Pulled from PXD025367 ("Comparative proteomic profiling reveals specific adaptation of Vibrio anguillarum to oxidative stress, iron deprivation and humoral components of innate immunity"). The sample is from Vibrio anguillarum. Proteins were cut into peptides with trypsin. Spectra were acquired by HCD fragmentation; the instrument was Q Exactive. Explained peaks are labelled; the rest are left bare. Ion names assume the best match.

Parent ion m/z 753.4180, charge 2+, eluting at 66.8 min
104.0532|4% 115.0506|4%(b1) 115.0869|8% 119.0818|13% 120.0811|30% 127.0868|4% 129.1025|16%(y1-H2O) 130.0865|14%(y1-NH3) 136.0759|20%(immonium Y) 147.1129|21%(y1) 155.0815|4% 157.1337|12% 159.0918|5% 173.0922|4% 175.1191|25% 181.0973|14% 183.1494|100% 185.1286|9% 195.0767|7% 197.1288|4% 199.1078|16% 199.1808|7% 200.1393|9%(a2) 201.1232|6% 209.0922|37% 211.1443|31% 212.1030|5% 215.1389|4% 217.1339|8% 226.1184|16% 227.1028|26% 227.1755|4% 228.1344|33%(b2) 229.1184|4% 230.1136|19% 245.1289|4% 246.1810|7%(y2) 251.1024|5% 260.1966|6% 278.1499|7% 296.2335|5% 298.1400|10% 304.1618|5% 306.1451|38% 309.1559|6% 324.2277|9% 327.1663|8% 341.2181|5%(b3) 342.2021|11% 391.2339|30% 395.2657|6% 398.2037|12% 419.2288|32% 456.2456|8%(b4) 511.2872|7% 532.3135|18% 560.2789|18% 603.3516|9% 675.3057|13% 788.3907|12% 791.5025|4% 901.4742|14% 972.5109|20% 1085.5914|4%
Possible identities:
- (+43.01)-AILDYLQSEALVK | 0.35
Neutral mass: 1504.821 Da